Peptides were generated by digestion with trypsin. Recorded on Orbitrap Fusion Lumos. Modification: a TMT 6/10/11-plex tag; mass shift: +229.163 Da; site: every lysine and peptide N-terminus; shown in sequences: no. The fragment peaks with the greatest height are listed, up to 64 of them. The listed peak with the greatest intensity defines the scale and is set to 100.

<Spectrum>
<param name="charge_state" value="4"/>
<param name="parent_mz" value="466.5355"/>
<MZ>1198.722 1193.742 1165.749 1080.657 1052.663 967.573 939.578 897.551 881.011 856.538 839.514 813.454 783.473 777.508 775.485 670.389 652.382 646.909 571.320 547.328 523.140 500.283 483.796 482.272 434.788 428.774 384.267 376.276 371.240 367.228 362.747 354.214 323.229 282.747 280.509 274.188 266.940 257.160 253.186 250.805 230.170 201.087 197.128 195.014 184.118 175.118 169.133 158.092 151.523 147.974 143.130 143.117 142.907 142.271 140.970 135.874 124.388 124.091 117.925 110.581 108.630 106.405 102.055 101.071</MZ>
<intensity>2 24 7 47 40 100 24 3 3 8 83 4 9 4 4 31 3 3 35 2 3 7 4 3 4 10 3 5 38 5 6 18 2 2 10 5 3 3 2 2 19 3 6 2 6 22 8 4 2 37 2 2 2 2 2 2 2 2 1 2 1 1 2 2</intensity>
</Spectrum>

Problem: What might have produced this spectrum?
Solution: HKDQLLVAEPVR
Estimated probability: 0.99
Alternative assignments: -

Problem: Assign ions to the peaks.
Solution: 101.07: imm(Q), 102.06: imm(E), 158.09: y1-NH3+, 169.13: int. PV-CO, 175.12: y1+, 184.12: b1++, 197.13: int. PV, 201.09: int. AE, 230.17: tag ion, 257.16: y2-NH3+, 274.19: y2+, 280.51: b3+++, 354.21: y3-NH3+, 362.75: b2++, 367.23: b1+, 371.24: y3+, 482.27: y4-H2O+, 500.28: y4+, 571.32: y5+, 646.91: b7++, 652.38: y6-H2O+, 670.39: y6+, 783.47: y7+, 839.51: b3+, 939.58: a4+, 967.57: b4+, 1052.66: a5+, 1080.66: b5+, 1165.75: a6+, 1193.74: b6+

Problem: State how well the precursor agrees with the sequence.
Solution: A theoretical m/z of 466.5359 puts the error at -0.8 ppm.

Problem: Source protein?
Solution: UBX domain protein 6 (UBXN6, A0A8P0TTY5), residues 253 to 264 (shared; other genes: 3).